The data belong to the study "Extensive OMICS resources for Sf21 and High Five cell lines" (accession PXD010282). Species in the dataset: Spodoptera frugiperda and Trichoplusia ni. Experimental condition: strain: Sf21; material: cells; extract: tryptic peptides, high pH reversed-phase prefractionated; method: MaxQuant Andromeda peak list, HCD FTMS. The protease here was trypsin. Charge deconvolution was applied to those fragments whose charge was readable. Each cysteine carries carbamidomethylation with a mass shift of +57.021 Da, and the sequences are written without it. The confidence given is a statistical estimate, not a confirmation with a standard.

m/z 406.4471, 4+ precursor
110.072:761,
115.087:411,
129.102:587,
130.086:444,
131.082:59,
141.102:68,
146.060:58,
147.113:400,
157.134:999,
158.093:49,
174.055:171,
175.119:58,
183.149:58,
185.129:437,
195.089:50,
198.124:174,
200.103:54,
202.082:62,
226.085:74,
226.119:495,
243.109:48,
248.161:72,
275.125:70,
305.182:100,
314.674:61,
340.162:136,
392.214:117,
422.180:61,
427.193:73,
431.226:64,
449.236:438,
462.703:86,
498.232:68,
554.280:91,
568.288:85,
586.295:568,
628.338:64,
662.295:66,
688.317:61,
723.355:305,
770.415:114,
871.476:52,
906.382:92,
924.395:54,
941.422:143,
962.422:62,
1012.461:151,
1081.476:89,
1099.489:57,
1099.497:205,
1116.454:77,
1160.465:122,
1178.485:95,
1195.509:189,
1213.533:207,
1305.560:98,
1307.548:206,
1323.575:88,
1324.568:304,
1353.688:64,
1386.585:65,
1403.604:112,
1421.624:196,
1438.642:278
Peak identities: 110.072 (immonium H), 129.102 (y1-18), 130.086 (y1-17), 147.113 (y1), 157.134 (a2), 185.129 (b2), 195.089 (internal HG), 198.124 (internal PQ-28), 202.082 (internal NS), 226.119 (internal PQ), 243.109 (internal QN), 248.161 (y2), 275.125 (internal HH), 305.182 (y3), 340.162 (internal PQN), 392.214 (y4), 427.193 (internal PQNS), 431.226 (y5-18), 449.236 (y5), 462.703 (y8-17^2), 498.232 (internal PQNSA), 568.288 (y6-18), 586.295 (y6), 662.295 (y12-18^2), 688.317 (b13^2), 723.355 (y7), 924.395 (y8-17), 941.422 (y8), 1012.461 (y9), 1081.476 (y10-18), 1099.489 (y10), 1213.533 (y11), 1323.575 (y12-18), 1324.568 (y12-17), 1421.624 (y13-17), 1438.642 (y13)
Proposed peptide: LAPQNSAW(diox)HHGSGTK (prob. 90%)
PTMs: dioxidation on W8
Formula: C69H103N23O23
Matched intensity: 74%
Backbone bonds with an ion: 12 of 14
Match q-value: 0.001